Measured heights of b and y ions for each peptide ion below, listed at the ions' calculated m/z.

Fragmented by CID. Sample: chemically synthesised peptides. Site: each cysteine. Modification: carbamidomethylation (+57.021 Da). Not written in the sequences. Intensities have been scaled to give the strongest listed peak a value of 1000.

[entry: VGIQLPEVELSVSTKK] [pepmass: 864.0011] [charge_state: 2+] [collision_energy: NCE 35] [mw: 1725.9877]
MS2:
- 270.181 | 8 <b3>,
- 275.208 | 3 <y2>,
- 376.255 | 11 <y3>,
- 398.240 | 40 <b4>,
- 446.261 | 2 <y8^2>,
- 463.287 | 25 <y4>,
- 511.324 | 90 <b5>,
- 560.316 | 4 <y10^2>,
- 562.356 | 14 <y5>,
- 608.843 | 29 <y11^2>,
- 649.388 | 36 <y6>,
- 665.385 | 24 <y12^2>,
- 729.414 | 79 <y13^2>,
- 737.419 | 17 <b7>,
- 762.472 | 36 <y7>,
- 785.956 | 49 <y14^2>,
- 814.467 | 55 <y15^2>,
- 836.488 | 55 <b8>,
- 891.515 | 50 <y8>,
- 965.530 | 20 <b9>,
- 990.583 | 45 <y9>,
- 1078.614 | 20 <b10>,
- 1119.626 | 19 <y10>,
- 1165.646 | 8 <b11>,
- 1216.678 | 1000 <y11>,
- 1264.715 | 11 <b12>,
- 1329.762 | 147 <y12>,
- 1351.747 | 6 <b13>,
- 1452.794 | 4 <b14>,
- 1457.821 | 18 <y13>,
- 1570.905 | 1 <y14>,
- 1580.889 | 8 <b15>,
- 1627.927 | 1 <y15>
//

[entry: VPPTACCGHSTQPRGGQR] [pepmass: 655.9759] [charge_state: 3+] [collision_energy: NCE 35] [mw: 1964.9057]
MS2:
- 197.128 | 19 <b2>,
- 287.164 | 1 <y5^2>,
- 294.181 | 2 <b3>,
- 303.178 | 1 <y2>,
- 360.199 | 5 <y3>,
- 395.229 | 2 <b4>,
- 399.720 | 2 <y7^2>,
- 417.220 | 1 <y4>,
- 450.244 | 2 <y8^2>,
- 466.266 | 9 <b5>,
- 490.707 | 1 <b9^2>,
- 493.760 | 13 <y9^2>,
- 534.224 | 1 <b10^2>,
- 562.289 | 8 <y10^2>,
- 573.322 | 2 <y5>,
- 584.747 | 20 <b11^2>,
- 590.800 | 267 <y11^2>,
- 626.297 | 11 <b6>,
- 670.815 | 10 <y12^2>,
- 697.303 | 2 <b13^2>,
- 750.831 | 44 <y13^2>,
- 775.354 | 1 <b14^2>,
- 786.327 | 35 <b7>,
- 786.349 | 35 <y14^2>,
- 803.864 | 1 <b15^2>,
- 836.873 | 36 <y15^2>,
- 843.349 | 5 <b8>,
- 885.400 | 1000 <y16^2>,
- 896.404 | 5 <b17^2>,
- 899.481 | 1 <y8>,
- 933.926 | 25 <y17^2>,
- 980.408 | 4 <b9>,
- 986.513 | 1 <y9>,
- 1067.440 | 1 <b10>,
- 1123.572 | 1 <y10>,
- 1180.593 | 1 <y11>,
- 1296.546 | 1 <b12>
//

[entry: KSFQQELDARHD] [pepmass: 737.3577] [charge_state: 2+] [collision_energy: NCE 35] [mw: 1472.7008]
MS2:
- 216.134 | 2 <b2>,
- 271.104 | 80 <y2>,
- 363.203 | 25 <b3>,
- 427.205 | 67 <y3>,
- 428.201 | 16 <y7^2>,
- 431.227 | 2 <b7^2>,
- 488.740 | 1 <b8^2>,
- 491.261 | 30 <b4>,
- 492.231 | 8 <y8^2>,
- 498.242 | 968 <y4>,
- 524.259 | 1 <b9^2>,
- 556.260 | 26 <y9^2>,
- 602.309 | 138 <b10^2>,
- 613.269 | 171 <y5>,
- 619.320 | 28 <b5>,
- 629.794 | 173 <y10^2>,
- 670.839 | 773 <b11^2>,
- 673.310 | 625 <y11^2>,
- 726.353 | 151 <y6>,
- 748.362 | 49 <b6>,
- 855.396 | 184 <y7>,
- 861.446 | 65 <b7>,
- 976.473 | 1000 <b8>,
- 983.454 | 149 <y8>,
- 1047.510 | 43 <b9>,
- 1111.513 | 74 <y9>,
- 1203.612 | 158 <b10>,
- 1258.581 | 61 <y10>,
- 1345.613 | 77 <y11>
//

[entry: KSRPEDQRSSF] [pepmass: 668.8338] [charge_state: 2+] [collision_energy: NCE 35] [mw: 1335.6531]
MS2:
- 312.659 | 4 <y5^2>,
- 357.182 | 8 <b6^2>,
- 372.235 | 64 <b3>,
- 469.288 | 4 <b4>,
- 496.251 | 8 <y4>,
- 499.262 | 56 <b8^2>,
- 586.294 | 18 <b10^2>,
- 598.331 | 49 <b5>,
- 604.786 | 67 <y10^2>,
- 624.310 | 960 <y5>,
- 713.358 | 1000 <b6>,
- 739.337 | 39 <y6>,
- 841.416 | 4 <b7>,
- 965.432 | 133 <y8>,
- 997.517 | 13 <b8>
//

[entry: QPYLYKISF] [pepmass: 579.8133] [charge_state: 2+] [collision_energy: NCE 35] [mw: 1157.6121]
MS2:
- 166.086 | 48 <y1>,
- 226.119 | 7 <b2>,
- 253.118 | 291 <y2>,
- 329.184 | 14 <y5^2>,
- 366.202 | 61 <y3>,
- 389.182 | 7 <b3>,
- 397.216 | 12 <b6^2>,
- 467.258 | 350 <y7^2>,
- 494.297 | 1000 <y4>,
- 497.274 | 254 <b8^2>,
- 502.266 | 162 <b4>,
- 515.784 | 45 <y8^2>,
- 657.361 | 557 <y5>,
- 665.329 | 5 <b5>,
- 770.445 | 93 <y6>,
- 793.424 | 7 <b6>,
- 906.508 | 11 <b7>,
- 933.508 | 59 <y7>,
- 993.540 | 70 <b8>,
- 1030.561 | 3 <y8>
//

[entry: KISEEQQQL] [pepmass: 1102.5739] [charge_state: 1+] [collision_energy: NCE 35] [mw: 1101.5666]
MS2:
- 388.219 | 12 <y3>,
- 458.261 | 46 <b4>,
- 516.278 | 15 <y4>,
- 587.304 | 192 <b5>,
- 645.320 | 55 <y5>,
- 715.362 | 374 <b6>,
- 843.421 | 718 <b7>,
- 861.395 | 83 <y7>,
- 971.479 | 1000 <b8>,
- 974.479 | 66 <y8>
//

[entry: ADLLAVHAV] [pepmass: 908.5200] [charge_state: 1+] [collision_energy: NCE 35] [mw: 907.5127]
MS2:
- 300.155 | 3 <b3>,
- 326.182 | 195 <y3>,
- 413.239 | 18 <b4>,
- 425.251 | 72 <y4>,
- 484.277 | 54 <b5>,
- 496.288 | 44 <y5>,
- 583.345 | 120 <b6>,
- 609.372 | 33 <y6>,
- 720.404 | 550 <b7>,
- 722.456 | 224 <y7>,
- 791.441 | 1000 <b8>,
- 837.483 | 3 <y8>
//